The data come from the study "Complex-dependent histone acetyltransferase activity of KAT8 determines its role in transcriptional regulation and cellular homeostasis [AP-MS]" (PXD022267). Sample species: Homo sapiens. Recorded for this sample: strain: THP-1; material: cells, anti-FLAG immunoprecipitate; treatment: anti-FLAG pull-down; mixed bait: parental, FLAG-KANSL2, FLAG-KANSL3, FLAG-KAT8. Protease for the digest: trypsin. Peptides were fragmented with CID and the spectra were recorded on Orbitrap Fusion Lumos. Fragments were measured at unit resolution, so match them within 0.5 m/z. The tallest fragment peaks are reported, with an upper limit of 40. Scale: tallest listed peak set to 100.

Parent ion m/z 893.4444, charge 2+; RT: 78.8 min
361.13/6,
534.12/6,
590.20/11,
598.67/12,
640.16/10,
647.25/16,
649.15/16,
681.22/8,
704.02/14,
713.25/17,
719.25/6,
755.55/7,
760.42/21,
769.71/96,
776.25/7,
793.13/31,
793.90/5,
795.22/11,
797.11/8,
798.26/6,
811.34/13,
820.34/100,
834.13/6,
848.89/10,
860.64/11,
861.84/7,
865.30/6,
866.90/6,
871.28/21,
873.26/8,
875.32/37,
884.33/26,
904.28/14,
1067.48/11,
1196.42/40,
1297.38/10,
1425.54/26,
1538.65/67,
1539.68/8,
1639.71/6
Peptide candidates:
#1 (+304.21)-DIENQYETQITQ (confidence 99%)
Calculated monoisotopic mass: 1784.8753 Da; Matched intensity: 33%; Cleavages seen: 8 of 11; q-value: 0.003; Protein's organism: Homo sapiens; Neutral mass: 1784.874 Da
Peak labels:
361.13/6 [y3],
534.12/6 [?],
590.20/11 [y5],
598.67/12 [?],
640.16/10 [?],
647.25/16 [?],
649.15/16 [?],
681.22/8 [?],
704.02/14 [?],
713.25/17 [?],
719.25/6 [y6],
755.55/7 [?],
760.42/21 [?],
769.71/96 [?],
776.25/7 [b4],
793.13/31 [?],
793.90/5 [?],
795.22/11 [?],
797.11/8 [?],
798.26/6 [?],
811.34/13 [?],
820.34/100 [?],
834.13/6 [?],
848.89/10 [?],
860.64/11 [?],
861.84/7 [?],
865.30/6 [y7-NH3],
866.90/6 [?],
871.28/21 [?],
873.26/8 [?],
875.32/37 [?],
884.33/26 [parent-H2O²⁺],
904.28/14 [b5],
1067.48/11 [b6],
1196.42/40 [b7],
1297.38/10 [b8],
1425.54/26 [b9],
1538.65/67 [b10],
1539.68/8 [b10+i],
1639.71/6 [b11]